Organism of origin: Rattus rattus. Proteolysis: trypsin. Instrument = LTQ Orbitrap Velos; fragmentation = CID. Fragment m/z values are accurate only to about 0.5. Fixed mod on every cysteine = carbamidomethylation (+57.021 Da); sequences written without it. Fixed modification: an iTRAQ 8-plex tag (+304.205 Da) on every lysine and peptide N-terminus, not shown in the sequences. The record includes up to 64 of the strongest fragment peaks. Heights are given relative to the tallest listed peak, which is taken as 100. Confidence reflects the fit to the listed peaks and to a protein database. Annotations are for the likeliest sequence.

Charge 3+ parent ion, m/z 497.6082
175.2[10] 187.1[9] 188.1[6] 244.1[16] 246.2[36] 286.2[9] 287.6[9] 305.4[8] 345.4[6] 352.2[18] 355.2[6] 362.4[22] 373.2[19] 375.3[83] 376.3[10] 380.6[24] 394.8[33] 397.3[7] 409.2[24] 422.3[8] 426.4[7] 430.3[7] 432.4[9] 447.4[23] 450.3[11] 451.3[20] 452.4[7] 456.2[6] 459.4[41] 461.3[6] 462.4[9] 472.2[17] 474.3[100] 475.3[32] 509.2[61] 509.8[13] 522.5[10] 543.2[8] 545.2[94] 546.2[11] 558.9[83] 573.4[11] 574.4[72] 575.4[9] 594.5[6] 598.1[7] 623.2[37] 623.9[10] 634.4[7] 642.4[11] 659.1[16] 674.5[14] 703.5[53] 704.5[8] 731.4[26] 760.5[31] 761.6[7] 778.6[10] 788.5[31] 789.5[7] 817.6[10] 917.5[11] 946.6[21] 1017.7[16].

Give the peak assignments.
175.2 = y1 +R, 246.2 = y2 +A, 375.3 = y3 +E, 474.3 = y4 +V, 545.2 = y5 +A, 674.5 = y6 +E, 731.4 = y7 +G, 788.5 = y8 +G, 394.8 = y8²⁺, 917.5 = y9 +E, 459.4 = y9²⁺, 362.4 = b1 +G, 574.4 = b3 +LV, 703.5 = b4 +E, 760.5 = b5 +G, 817.6 = b6 +G, 409.2 = b6²⁺, 946.6 = b7 +E, 1017.7 = b8 +A, 558.9 = b9²⁺ +V, 623.2 = b10²⁺ +E, 659.1 = b11²⁺ +A, 456.2 = y4-H2O, 450.3 = y9-H2O²⁺, 447.4 = a2, 509.2 = b8²⁺ or y10²⁺, 376.3 = y3 M+1, 546.2 = y5 M+1, 575.4 = b3 M+1, 704.5 = b4 M+1, 761.6 = b5 M+1, 789.5 = y8 M+1

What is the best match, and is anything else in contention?
GLVEGGEAVEAR, 0.99